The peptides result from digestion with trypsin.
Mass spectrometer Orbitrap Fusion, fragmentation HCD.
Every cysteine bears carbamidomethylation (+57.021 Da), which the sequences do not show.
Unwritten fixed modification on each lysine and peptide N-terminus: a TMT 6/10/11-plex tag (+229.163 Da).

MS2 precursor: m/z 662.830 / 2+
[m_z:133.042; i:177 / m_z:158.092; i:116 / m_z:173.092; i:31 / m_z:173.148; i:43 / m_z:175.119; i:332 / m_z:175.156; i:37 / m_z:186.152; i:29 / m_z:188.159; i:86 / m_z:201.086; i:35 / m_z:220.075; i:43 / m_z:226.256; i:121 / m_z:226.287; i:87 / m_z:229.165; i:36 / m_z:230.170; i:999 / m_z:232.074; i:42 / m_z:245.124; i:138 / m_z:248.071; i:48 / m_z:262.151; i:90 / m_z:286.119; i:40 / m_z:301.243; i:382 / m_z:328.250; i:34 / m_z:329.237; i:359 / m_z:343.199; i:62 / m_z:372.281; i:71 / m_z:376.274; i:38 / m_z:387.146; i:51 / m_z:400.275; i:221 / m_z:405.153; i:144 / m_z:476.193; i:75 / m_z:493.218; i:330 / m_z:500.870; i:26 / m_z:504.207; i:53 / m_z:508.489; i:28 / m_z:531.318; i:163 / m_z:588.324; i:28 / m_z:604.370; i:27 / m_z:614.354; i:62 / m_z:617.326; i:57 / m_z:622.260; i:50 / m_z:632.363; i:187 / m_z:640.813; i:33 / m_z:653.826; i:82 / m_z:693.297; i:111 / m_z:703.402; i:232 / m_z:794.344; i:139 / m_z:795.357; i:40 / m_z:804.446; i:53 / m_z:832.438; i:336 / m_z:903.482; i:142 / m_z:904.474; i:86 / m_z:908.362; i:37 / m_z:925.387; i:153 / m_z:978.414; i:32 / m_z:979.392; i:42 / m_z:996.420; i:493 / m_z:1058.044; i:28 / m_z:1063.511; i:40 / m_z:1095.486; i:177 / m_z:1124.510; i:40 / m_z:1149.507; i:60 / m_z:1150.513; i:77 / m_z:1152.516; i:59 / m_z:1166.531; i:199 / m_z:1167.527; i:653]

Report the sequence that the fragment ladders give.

Precursor: m/z 662.830; charge: 2+; neutral mass: 1323.645 Da.

y ladder, read from the C-terminal end, beginning with water plus a proton (19.018):
y1 175.119: +156.101 = R
y2 262.151: +87.032 = S
y4 493.218: +231.067 = a gap consistent with A + C(+57.02)
y5 622.260: +129.042 = E
y6 693.297: +71.037 = A
y7 794.344: +101.047 = T
y8 925.387: +131.043 = M
y9 996.420: +71.033 = A
From the final y ion to the whole peptide (MH+): 328.23 = V with the terminal +229.16

From a start of one proton (1.007), the b ions read from the N-terminal end:
b1 329.237: +328.230 = V with the terminal +229.16
b2 400.275: +71.038 = A
b3 531.318: +131.043 = M
b4 632.363: +101.045 = T
b5 703.402: +71.039 = A
b6 832.438: +129.036 = E
b7 903.482: +71.044 = A
b8 1063.511: +160.029 = C(+57.02)
From: last b ion; to: whole peptide (MH+ - H2O); difference: 243.13 = a gap consistent with R + S

Record: peptide VAMTAEACSR, matched; mass 1323.648 Da, calculated.

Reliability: near certain
Identified fragments:
imm C(cam) 133.042
y1-17 158.092
internal TA 173.092
y1 175.119
internal AE 201.086
internal CS-28 220.075
intact tag 230.170
internal AC 232.074
y2-17 245.124
internal CS 248.071
y2 262.151
a1 301.243
b1 329.237
a2 372.281
b2 400.275
y3-17 405.153
y4-17 476.193
y4 493.218
b3 531.318
a4 604.370
b4-18 614.354
y5 622.260
b4 632.363
precursor-18^2 653.826
y6 693.297
b5 703.402
y7 794.344
a6 804.446
b6 832.438
b7 903.482
y8-17 908.362
y8 925.387
y9-18 978.414
y9-17 979.392
y9 996.420
b8 1063.511